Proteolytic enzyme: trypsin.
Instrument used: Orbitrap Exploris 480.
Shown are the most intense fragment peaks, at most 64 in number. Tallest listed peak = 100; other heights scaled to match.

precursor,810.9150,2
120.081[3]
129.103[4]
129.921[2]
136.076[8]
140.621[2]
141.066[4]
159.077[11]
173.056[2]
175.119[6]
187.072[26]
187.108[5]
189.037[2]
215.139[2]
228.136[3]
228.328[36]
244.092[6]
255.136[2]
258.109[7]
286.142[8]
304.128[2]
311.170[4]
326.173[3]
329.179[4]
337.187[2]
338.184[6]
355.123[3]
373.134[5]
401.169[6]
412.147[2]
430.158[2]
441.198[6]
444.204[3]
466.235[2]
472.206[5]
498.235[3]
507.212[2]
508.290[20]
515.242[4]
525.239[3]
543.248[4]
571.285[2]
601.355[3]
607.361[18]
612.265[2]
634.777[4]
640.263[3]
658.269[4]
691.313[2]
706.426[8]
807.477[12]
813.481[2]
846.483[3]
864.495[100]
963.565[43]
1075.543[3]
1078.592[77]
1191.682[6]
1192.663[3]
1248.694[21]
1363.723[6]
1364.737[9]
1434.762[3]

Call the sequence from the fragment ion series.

Precursor record: m/z 810.9150 | charge 2+ | neutral mass 1619.815 Da.

In the y series, reading runs from the C-terminus and begins at water plus a proton (19.018):
y1 175.119: +156.101 = R
y2 338.184: +163.065 = Y
y4 508.290: +170.106 = a gap that could be A + V, or G + L/I
y5 607.361: +99.071 = V
y6 706.426: +99.065 = V
y7 807.477: +101.051 = T
y8 864.495: +57.018 = G
y9 963.565: +99.070 = V
y10 1078.592: +115.027 = D
y11 1191.682: +113.090 = L/I
y12 1248.694: +57.012 = G
y13 1363.723: +115.029 = D
y14 1434.762: +71.039 = A
Last y ion to MH+: 186.06 = a gap that could be W, or A + D, or E + G

b ladder, read from the N-terminal end, beginning with a proton (1.007):
b? 187.072: +186.065 = a gap that could be W, or A + D, or E + G
b? 258.109: +71.037 = A
b? 373.134: +115.025 = D
b? 430.158: +57.024 = G
b? 543.248: +113.090 = L/I
b? 658.269: +115.021 = D

What the steps support is <186.065>ADGLDVGTVV<170.106>YR; they leave the rest open. L is written for L/I.

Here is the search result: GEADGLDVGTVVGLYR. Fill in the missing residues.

The gap of 186.065 is GE, calculated 186.064.
The gap of 170.106 is GL, calculated 170.106.
Its calculated mass is 1619.816 Da, and the precursor gives 1619.815.

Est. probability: 0.99
Marked peaks: 136.076 is immonium Y | 159.077 is a(2) | 173.056 is int(DG) | 175.119 is y(1) | 187.072 is b(2) | 244.092 is int(ADG) | 258.109 is b(3) | 286.142 is int(DGL) | 338.184 is y(2) | 355.123 is b(4)-H2O | 373.134 is b(4) | 401.169 is int(DGLD) | 412.147 is b(5)-H2O | 430.158 is b(5) | 508.290 is y(4) | 543.248 is b(6) | 607.361 is y(5) | 640.263 is b(7)-H2O | 658.269 is b(7) | 706.426 is y(6) | 807.477 is y(7) | 846.483 is y(8)-H2O | 864.495 is y(8) | 963.565 is y(9) | 1078.592 is y(10) | 1191.682 is y(11) | 1248.694 is y(12) | 1363.723 is y(13) | 1364.737 is y(13) M+1 | 1434.762 is y(14)